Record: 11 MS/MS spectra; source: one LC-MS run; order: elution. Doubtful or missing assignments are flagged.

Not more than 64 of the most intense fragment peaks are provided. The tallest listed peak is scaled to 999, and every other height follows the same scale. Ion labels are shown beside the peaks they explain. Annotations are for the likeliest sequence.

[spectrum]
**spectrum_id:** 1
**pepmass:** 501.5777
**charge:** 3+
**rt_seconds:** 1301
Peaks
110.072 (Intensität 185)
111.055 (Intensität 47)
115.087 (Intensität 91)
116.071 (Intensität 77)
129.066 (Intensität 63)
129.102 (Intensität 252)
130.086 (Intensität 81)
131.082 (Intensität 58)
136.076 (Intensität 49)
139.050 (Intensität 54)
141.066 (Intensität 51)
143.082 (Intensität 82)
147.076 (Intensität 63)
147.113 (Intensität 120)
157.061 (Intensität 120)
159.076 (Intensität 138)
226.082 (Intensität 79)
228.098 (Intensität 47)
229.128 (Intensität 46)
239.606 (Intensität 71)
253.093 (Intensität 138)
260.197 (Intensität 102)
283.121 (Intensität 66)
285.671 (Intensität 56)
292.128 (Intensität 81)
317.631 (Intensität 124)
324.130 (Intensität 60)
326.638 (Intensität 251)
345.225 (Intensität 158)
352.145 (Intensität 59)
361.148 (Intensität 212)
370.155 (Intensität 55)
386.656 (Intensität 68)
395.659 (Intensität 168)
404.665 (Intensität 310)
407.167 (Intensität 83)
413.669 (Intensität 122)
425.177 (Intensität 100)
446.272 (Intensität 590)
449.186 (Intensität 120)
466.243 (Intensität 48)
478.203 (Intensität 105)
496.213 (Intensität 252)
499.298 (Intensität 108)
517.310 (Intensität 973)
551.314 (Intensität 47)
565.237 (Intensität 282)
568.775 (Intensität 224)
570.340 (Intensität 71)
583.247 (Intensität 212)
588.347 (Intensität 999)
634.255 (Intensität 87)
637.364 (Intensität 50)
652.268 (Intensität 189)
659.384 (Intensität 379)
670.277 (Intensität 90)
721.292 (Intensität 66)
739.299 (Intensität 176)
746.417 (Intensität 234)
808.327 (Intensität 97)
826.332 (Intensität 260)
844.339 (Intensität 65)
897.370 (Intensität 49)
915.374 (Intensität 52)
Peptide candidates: no confident match
Neutral mass: 1501.711 Da

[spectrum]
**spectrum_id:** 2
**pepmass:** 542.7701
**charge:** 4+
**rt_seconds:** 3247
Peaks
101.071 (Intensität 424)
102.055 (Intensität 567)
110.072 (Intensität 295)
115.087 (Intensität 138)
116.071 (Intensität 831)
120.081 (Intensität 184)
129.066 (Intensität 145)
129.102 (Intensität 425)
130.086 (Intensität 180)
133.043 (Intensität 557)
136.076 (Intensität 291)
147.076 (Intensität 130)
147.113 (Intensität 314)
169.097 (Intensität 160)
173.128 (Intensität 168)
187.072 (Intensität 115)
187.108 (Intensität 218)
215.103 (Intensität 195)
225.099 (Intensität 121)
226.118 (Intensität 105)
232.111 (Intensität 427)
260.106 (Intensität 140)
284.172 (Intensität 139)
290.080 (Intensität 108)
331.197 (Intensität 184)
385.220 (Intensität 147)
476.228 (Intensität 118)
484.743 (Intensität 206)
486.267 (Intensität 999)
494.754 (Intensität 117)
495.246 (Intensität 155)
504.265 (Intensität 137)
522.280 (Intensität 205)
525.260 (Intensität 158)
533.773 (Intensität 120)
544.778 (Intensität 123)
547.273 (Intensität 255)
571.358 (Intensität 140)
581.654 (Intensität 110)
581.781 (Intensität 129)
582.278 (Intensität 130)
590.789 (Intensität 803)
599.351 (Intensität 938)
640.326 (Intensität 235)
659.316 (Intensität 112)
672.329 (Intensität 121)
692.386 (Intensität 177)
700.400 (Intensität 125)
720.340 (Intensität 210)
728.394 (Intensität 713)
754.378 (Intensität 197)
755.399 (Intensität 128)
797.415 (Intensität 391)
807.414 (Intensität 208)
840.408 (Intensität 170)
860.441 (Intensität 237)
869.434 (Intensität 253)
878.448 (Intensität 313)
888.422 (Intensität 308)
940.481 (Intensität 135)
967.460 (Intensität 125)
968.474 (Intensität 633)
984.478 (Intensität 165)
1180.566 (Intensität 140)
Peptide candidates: none found
Neutral mass: 2167.051 Da
A peptide near this m/z would explain some peaks: RVTELEC(+57.02)VSSQANAVHTHK (4+), giving 147.113 y1; 284.172 y2; 385.220 y3; 486.267 b4; 522.280 y4; 599.351 b5; 692.386 y6; 728.394 b6; 888.422 b7

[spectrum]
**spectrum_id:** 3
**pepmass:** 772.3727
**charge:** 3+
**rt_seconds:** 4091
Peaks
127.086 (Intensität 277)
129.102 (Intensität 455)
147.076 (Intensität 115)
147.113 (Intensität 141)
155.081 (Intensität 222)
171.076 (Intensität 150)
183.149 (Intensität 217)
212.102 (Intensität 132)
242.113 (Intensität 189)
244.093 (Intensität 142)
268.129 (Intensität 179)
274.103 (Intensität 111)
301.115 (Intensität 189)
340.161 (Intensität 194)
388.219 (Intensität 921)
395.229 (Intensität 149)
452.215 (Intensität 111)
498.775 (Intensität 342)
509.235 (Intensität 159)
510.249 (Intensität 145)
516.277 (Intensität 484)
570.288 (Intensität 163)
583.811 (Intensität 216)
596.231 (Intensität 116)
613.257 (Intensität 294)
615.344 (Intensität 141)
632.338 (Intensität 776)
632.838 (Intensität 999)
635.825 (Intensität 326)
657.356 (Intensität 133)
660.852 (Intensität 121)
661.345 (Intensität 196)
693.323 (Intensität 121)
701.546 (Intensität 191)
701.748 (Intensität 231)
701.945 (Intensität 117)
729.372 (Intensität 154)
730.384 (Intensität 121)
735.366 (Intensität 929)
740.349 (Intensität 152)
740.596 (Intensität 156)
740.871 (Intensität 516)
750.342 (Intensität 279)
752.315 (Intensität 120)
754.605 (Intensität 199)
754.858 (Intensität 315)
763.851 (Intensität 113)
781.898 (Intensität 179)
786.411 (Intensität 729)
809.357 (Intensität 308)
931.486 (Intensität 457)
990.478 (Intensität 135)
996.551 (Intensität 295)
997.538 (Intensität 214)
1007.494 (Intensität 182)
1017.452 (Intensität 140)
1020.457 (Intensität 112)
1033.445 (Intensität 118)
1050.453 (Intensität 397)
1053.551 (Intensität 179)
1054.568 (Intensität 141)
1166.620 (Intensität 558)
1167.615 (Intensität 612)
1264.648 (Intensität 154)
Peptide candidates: none found
Neutral mass: 2314.096 Da

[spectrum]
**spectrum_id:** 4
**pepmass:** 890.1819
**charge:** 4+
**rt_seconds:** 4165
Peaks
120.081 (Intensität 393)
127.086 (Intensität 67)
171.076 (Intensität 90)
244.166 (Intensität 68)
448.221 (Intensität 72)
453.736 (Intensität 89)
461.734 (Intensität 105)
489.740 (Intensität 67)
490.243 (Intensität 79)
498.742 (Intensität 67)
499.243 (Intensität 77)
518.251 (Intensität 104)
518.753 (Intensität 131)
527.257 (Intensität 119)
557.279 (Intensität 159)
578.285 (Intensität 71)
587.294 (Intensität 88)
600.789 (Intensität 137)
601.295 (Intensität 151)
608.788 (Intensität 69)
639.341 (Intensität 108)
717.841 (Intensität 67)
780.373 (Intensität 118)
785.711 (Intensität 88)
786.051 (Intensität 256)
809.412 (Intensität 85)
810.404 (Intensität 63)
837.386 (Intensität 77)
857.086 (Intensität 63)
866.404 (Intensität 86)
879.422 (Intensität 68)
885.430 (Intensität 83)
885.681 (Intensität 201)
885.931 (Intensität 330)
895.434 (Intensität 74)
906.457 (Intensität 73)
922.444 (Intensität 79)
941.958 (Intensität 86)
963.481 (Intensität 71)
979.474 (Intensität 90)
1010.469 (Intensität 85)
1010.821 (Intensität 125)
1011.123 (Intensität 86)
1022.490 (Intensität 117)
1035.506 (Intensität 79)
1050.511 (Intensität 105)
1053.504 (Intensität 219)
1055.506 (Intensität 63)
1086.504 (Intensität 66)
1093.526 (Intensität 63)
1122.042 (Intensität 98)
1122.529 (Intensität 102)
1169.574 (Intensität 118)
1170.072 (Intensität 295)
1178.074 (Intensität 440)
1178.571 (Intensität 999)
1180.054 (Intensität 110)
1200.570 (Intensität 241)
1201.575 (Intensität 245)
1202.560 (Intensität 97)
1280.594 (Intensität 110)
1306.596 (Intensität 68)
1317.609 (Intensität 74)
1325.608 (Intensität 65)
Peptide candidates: unidentified
Neutral mass: 3556.698 Da

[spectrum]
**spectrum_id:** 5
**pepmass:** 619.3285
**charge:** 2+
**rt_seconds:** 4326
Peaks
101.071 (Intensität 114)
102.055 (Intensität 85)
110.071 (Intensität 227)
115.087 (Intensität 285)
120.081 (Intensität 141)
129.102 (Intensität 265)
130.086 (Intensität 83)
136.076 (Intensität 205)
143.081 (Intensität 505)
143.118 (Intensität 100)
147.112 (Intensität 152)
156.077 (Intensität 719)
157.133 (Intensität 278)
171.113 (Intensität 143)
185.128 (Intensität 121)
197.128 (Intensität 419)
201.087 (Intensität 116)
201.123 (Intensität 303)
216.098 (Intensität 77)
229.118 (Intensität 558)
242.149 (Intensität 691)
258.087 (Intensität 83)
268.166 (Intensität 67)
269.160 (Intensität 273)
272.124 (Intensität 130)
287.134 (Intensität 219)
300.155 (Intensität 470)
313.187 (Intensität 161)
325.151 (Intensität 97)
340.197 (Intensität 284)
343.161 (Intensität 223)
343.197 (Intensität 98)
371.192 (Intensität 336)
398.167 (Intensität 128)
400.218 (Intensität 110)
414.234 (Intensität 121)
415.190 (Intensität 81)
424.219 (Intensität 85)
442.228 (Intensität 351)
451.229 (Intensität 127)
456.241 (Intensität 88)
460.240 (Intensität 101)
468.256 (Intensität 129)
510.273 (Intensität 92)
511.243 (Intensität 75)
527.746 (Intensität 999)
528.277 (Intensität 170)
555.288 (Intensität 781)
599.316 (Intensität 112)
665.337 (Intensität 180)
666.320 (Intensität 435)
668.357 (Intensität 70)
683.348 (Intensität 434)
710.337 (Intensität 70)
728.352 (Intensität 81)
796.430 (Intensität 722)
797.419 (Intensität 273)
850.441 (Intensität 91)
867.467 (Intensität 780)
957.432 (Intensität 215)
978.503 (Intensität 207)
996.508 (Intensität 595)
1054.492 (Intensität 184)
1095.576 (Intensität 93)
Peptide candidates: no peptide assigned
Neutral mass: 1236.642 Da

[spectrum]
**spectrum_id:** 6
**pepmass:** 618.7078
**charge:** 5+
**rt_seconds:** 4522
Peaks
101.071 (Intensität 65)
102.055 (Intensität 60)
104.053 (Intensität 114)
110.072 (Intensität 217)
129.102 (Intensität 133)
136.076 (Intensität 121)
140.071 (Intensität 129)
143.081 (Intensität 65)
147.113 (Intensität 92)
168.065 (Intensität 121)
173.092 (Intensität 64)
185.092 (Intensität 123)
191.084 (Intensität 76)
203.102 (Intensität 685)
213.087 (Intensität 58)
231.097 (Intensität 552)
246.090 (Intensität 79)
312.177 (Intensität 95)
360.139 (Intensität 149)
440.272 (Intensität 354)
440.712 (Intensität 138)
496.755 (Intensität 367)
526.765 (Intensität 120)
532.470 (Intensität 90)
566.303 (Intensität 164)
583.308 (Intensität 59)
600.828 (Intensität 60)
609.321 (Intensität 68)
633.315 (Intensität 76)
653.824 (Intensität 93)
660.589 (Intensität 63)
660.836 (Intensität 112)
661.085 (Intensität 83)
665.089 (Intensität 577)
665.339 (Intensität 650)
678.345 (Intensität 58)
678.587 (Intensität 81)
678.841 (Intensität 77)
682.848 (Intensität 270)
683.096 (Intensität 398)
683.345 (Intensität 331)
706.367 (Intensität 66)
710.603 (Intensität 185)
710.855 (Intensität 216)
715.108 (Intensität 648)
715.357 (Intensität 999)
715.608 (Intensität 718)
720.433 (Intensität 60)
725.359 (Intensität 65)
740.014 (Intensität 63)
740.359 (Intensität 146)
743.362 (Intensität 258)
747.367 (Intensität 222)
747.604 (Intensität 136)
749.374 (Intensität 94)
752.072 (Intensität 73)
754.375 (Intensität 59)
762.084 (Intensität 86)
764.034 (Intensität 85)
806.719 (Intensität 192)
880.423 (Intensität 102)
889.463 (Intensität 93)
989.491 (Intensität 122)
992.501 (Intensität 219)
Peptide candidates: no peptide assigned
Neutral mass: 3088.503 Da

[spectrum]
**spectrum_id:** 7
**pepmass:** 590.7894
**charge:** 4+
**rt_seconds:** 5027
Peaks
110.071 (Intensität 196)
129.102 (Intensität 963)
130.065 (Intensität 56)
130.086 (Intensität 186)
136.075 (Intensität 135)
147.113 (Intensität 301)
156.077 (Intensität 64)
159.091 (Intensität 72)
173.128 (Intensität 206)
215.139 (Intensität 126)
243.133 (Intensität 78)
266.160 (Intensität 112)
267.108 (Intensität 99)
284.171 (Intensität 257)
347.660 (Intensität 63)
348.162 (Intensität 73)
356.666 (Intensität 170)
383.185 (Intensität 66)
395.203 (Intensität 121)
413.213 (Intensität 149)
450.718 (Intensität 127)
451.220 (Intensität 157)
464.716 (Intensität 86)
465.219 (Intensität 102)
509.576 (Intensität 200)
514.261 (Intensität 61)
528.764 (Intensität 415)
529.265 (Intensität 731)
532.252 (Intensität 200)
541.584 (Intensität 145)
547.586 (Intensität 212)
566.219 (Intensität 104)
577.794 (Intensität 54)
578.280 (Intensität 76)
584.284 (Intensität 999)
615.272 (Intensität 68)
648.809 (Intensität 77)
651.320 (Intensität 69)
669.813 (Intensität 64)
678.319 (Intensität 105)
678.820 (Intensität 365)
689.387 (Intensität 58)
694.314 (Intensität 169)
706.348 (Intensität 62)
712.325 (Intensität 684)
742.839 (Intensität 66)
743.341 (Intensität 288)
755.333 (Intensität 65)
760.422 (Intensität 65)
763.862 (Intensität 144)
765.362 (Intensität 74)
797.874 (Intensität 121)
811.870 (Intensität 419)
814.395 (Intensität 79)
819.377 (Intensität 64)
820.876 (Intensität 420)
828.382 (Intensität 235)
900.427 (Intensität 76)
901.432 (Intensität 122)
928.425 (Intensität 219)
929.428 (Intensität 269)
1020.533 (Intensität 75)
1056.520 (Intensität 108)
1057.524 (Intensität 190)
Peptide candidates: no reliable match
Neutral mass: 2359.128 Da

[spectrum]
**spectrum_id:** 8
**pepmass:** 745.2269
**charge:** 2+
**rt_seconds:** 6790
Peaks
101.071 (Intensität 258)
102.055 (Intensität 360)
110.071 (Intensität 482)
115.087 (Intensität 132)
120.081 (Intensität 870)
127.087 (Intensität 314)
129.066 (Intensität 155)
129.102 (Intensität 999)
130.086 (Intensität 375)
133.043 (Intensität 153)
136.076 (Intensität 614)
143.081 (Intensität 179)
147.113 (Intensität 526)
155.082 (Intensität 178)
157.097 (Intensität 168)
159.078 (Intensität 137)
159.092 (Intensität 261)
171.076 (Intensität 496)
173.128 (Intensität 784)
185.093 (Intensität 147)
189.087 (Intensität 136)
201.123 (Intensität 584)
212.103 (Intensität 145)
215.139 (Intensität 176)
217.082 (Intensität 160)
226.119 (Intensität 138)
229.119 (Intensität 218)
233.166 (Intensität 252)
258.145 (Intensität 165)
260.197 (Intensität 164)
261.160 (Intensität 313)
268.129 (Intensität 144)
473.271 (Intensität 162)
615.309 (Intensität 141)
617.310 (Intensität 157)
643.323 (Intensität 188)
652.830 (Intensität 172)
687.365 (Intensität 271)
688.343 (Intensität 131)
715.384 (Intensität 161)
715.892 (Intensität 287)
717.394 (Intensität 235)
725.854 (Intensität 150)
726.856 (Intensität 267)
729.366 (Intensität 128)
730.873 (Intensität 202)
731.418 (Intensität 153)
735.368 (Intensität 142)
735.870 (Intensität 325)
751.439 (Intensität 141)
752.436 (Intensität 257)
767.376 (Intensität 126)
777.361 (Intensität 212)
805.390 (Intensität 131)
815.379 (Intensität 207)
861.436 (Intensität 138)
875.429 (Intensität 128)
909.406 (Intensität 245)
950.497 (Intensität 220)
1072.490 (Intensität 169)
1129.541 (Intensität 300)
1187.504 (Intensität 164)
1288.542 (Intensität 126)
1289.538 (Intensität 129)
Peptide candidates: no reliable match
Neutral mass: 1488.439 Da

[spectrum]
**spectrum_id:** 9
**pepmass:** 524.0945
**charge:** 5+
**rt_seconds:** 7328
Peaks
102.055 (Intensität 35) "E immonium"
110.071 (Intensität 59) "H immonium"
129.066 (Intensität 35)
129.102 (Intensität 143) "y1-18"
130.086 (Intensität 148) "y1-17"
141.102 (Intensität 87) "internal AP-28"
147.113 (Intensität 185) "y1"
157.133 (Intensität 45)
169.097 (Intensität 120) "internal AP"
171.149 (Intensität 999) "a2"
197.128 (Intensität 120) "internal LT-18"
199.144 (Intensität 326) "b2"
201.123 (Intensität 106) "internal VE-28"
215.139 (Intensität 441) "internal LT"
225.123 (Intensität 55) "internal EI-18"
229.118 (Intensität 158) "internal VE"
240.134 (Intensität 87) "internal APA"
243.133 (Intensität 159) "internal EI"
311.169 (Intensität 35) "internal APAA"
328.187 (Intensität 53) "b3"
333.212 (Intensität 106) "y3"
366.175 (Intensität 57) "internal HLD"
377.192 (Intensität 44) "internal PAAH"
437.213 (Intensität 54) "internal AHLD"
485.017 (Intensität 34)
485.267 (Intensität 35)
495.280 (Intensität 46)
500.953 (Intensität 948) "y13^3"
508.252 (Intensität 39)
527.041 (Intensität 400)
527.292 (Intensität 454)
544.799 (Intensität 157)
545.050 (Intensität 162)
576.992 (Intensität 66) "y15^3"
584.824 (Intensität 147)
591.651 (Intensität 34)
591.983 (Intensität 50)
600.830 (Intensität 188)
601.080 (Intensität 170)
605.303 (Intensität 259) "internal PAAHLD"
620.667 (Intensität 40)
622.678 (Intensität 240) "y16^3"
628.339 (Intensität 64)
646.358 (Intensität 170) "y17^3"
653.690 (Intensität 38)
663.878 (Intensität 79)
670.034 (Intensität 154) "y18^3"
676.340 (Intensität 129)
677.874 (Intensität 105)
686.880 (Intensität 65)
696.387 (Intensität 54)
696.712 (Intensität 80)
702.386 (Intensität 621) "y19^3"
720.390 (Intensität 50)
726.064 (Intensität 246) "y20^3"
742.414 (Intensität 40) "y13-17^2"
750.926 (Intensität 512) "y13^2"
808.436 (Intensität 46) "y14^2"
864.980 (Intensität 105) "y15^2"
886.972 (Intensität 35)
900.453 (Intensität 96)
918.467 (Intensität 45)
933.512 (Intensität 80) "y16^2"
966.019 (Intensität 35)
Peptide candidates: {"VVEIAPAAHLDPQLRTRLTSDSVK": "confident, 99%"}
Theoretical neutral mass: 2615.4395 Da; Cleavages seen: 12 of 23; Neutral mass: 2615.436 Da

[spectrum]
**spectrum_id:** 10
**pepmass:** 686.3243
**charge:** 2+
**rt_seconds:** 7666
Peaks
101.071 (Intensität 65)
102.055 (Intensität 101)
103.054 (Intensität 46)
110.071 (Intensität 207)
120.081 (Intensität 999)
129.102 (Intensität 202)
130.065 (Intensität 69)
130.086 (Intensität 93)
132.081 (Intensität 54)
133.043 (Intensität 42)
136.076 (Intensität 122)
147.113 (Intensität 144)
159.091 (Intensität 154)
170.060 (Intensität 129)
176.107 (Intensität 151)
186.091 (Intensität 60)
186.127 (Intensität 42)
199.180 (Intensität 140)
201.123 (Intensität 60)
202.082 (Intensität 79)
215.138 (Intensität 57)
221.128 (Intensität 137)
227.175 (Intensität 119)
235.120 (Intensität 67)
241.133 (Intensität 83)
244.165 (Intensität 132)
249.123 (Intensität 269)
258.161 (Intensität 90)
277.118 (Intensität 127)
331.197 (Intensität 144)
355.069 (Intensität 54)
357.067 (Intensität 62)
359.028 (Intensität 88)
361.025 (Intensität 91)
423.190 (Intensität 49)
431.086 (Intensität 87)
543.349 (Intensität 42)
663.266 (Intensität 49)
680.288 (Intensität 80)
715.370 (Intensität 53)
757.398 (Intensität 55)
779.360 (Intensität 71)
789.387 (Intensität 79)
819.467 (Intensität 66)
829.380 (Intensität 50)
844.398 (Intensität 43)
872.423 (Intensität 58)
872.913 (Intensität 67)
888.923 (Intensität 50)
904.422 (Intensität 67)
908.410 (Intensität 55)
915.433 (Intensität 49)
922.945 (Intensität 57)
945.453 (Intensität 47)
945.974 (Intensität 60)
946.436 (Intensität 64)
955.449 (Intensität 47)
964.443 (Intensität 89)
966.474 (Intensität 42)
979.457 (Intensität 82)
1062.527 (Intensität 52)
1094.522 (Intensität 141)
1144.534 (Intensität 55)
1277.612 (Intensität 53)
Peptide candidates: no peptide assigned
Neutral mass: 1370.634 Da

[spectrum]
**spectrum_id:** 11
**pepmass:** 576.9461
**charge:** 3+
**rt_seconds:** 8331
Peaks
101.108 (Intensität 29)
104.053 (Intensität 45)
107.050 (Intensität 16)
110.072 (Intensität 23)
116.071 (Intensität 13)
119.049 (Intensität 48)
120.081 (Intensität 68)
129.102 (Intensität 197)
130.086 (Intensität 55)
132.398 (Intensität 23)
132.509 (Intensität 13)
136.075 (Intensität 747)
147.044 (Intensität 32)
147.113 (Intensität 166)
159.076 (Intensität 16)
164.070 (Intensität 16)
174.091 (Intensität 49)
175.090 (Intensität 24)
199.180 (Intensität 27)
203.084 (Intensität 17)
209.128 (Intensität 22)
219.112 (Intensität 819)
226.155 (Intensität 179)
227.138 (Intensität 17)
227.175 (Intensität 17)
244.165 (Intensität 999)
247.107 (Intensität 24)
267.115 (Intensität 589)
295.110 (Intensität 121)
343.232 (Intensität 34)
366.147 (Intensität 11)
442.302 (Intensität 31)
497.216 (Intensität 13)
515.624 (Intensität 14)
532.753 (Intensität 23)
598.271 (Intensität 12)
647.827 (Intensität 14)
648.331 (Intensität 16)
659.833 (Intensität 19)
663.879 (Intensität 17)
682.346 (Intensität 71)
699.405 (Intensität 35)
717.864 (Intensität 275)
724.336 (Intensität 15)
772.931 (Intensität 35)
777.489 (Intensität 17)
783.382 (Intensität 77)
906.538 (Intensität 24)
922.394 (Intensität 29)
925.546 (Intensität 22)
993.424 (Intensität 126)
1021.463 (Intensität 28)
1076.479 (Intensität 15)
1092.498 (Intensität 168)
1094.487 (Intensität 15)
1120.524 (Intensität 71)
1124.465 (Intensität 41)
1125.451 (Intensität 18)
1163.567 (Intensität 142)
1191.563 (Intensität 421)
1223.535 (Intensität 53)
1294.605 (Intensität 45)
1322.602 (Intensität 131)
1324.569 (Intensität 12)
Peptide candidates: unidentified
Neutral mass: 1727.816 Da

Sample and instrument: The sample was taken from Homo sapiens. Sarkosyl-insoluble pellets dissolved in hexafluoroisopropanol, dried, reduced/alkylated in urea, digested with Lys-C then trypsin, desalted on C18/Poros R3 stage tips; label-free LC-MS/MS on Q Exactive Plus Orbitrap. Recorded for this sample: material: brain; extract: sarkosyl-insoluble fraction; method: label-free LC-MS/MS, Q Exactive Plus. Proteins were subjected to digestion with trypsin. Fragment ions were generated by HCD.